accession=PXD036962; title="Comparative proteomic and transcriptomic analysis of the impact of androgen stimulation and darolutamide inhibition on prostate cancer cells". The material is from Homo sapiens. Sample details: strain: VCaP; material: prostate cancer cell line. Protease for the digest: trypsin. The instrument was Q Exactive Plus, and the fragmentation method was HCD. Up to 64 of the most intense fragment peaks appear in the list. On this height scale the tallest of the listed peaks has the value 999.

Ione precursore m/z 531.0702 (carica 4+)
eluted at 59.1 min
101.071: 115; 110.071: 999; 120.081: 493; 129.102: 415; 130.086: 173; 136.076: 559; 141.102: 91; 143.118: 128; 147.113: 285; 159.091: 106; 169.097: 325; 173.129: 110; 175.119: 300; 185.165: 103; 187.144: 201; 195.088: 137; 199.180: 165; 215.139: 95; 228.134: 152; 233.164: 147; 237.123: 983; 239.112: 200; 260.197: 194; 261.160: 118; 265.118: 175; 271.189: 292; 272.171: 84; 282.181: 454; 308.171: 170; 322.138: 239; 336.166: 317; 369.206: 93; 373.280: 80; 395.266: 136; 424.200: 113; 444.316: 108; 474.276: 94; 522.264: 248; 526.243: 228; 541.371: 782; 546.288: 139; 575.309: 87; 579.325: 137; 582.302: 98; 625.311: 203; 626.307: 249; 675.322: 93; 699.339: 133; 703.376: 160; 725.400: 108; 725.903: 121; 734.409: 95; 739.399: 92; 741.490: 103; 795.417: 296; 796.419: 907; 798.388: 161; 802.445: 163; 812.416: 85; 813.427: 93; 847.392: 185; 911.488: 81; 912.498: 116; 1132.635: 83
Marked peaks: 147.113 [y1 +K] | 260.197 [y2 +L] | 373.280 [y3 +I] | 187.144 [y3++] | 444.316 [y4 +A] | 541.371 [y5 +P] | 271.189 [y5++] | 741.490 [y7 +SI] | 336.166 [b3 +[+27.9949]-VAH] | 734.409 [b14++] | 129.102 [y1-H2O] | 130.086 [y1-NH3] | 725.400 [b14-H2O++] | 308.171 [a3] | 282.181 [internal IPA] | 395.266 [internal IPAI] | 110.071 [immonium H] | 725.903 [b14-H2O++ M+1]
Possible peptides:
1) [+27.9949]-VAHPIRPKPPSATSIPAILK: 30%
Neutral mass: 2120.252 Da